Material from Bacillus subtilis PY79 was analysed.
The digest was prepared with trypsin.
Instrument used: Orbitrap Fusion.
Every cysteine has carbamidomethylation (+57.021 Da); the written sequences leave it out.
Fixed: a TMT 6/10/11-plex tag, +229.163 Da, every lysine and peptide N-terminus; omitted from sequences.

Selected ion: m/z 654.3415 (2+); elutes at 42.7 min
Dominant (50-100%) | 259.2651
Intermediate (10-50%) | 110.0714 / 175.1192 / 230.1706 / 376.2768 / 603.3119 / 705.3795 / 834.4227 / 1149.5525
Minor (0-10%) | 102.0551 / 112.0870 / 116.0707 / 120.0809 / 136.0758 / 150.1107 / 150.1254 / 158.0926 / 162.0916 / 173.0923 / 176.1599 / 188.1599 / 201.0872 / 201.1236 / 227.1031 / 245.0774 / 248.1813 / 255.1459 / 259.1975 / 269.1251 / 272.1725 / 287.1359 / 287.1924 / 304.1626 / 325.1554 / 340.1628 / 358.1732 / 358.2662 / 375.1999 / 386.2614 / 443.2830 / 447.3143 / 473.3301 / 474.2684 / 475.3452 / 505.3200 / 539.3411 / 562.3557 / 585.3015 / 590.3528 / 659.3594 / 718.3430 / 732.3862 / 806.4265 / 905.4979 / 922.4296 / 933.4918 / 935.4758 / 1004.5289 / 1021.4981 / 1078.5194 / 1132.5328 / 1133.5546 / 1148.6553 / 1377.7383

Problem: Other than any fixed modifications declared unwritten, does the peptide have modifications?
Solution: No, there is none to report.

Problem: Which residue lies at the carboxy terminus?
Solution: R, arginine.

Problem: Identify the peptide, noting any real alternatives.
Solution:
1. GVGFDEVAER - 99%

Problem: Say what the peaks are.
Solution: E immonium at 102.0551 | R-NH3 immonium at 112.0870 | F immonium at 120.0809 | y1-NH3 at 158.0926 | y1 at 175.1192 | intact tag at 230.1706 | a1 at 259.1975 | y2-NH3 at 287.1359 | b1 at 287.1924 | y2 at 304.1626 | y3-NH3 at 358.1732 | a2 at 358.2662 | y3 at 375.1999 | b2 at 386.2614 | b3 at 443.2830 | y4 at 474.2684 | a4 at 562.3557 | y5-H2O at 585.3015 | b4 at 590.3528 | y5 at 603.3119 | b5 at 705.3795 | y6 at 718.3430 | a6 at 806.4265 | b6 at 834.4227 | a7 at 905.4979 | y8 at 922.4296 | b7 at 933.4918 | b8 at 1004.5289 | y9 at 1021.4981